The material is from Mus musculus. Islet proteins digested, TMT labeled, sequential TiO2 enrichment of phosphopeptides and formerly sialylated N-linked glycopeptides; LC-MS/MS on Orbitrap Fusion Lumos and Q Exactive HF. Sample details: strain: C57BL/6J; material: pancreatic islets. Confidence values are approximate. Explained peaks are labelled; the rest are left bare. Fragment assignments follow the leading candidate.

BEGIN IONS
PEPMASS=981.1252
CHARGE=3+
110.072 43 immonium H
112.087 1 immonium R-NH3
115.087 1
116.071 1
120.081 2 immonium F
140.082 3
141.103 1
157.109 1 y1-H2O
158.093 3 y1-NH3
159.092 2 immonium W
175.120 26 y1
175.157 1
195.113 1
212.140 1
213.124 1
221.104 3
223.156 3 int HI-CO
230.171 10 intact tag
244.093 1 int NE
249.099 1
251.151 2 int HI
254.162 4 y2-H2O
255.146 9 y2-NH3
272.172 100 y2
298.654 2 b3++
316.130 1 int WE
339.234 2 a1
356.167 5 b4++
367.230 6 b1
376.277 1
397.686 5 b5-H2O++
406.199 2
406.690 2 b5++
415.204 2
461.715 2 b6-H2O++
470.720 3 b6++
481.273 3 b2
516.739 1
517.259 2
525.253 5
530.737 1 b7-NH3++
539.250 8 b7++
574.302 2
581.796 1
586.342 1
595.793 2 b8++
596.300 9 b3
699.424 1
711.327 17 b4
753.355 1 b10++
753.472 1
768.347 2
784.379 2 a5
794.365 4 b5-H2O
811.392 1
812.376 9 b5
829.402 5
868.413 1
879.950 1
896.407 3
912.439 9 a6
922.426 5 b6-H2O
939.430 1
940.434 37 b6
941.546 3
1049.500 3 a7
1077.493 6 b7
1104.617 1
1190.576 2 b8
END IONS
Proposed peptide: [+229.1629]-HNN[+0.9840]DTQHIWESDSNEFSVIADPR
Match confidence: highly likely
Not ruled out: [+229.1629]-HN[+0.9840]NDTQHIWESDSNEFSVIADPR (less likely)
Modified residues: a TMT 6/10/11-plex tag on the N-terminus and deamidation on N3
Elemental formula: C123[13C]4H186N35[15N]O45
Monoisotopic mass: 2940.3477 Da
Intensity explained: 87%
Protein match: Endoplasmin (Hsp90b1, P08113)
Organism: Mus musculus